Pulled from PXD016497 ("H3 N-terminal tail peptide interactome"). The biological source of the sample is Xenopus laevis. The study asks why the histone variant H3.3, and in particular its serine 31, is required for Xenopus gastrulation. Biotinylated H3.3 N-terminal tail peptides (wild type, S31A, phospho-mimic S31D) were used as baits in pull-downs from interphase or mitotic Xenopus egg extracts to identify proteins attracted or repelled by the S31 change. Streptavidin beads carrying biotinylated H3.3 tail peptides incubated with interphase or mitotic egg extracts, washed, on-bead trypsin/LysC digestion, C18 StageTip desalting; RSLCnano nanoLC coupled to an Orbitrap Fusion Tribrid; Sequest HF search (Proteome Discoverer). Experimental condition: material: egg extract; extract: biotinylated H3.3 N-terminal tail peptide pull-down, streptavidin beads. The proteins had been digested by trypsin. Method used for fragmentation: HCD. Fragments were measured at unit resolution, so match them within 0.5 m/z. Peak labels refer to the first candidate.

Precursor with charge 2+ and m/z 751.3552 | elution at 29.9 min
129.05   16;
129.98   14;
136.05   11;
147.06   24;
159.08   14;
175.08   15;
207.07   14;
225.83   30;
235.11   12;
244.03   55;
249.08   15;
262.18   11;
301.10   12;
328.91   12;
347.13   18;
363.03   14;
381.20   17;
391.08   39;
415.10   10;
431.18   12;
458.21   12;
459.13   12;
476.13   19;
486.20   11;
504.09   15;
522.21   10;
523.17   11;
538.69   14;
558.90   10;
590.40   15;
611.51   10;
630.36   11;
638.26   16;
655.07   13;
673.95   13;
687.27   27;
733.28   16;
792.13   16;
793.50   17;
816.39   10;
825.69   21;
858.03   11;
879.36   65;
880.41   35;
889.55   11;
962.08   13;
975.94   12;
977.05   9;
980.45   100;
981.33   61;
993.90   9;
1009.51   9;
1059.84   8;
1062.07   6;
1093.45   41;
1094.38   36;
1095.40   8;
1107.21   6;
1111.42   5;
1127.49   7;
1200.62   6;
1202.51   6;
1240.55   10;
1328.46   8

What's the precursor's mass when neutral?
It is 1500.696 Da, since (m/z − 1.00728) × 2 gives that value.

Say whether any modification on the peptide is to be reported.
Modifications to report: none.

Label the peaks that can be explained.
347.13 → y3 +TVK
590.40 → y5 +DQ
879.36 → y8 +SSD
980.45 → y9 +T
1093.45 → y10 +L
1240.55 → y11 +F
175.08 → b2 +SS
262.18 → b3 +S
522.21 → b5 +FL
129.05 → y1-H2O
458.21 → y4-NH3
687.27 → y6-H2O
244.03 → b3-H2O
391.08 → b4-H2O
381.20 → a4
1127.49 → a11
147.06 → y1 or a2
880.41 → y8 13C
981.33 → y9 13C

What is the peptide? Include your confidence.
SSSFLTSSDDQTVK
Assignment confidence: 0.99
Could also be: nothing close

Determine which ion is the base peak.
m/z 980.45 is assigned as y9, that is, the last 9 residues (TSSDDQTVK), charge 1+.

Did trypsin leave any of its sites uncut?
There are none.